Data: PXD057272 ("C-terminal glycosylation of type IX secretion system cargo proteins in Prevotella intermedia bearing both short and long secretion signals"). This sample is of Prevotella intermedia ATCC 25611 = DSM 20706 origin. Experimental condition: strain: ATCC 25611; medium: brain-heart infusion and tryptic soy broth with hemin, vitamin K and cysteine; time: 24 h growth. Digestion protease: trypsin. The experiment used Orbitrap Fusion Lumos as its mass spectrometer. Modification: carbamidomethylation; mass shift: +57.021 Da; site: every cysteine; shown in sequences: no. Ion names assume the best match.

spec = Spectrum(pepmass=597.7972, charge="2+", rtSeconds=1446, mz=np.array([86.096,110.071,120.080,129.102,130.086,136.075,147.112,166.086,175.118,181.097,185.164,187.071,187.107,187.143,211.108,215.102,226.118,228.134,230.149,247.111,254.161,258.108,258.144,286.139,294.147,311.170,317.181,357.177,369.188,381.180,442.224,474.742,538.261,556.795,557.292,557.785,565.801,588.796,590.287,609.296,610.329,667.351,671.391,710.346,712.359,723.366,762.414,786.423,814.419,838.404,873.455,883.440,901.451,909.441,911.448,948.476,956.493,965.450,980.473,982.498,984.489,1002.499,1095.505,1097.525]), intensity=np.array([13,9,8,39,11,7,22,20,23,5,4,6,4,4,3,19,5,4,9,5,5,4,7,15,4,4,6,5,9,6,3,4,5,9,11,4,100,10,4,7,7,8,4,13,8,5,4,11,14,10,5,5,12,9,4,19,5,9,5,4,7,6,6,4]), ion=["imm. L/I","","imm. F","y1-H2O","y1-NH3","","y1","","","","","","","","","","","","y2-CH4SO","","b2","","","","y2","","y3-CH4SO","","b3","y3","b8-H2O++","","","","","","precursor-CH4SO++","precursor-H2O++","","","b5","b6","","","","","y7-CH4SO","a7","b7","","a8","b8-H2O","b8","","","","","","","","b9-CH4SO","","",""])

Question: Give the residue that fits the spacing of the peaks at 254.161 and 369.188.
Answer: Gap of 115.027 observed, consistent with residue mass 115.027 for aspartate (D).

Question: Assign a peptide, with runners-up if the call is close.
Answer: RPDIQGFSM(+15.99)K (confidence 0.99)
Probable co-eluting peptide: VDAAQTATYTR, 2+, precursor 598.80. Ions: y1 175.118, b2 215.102, b3 286.139, b4 357.177, y6 712.359, y9 982.498, y10 1097.525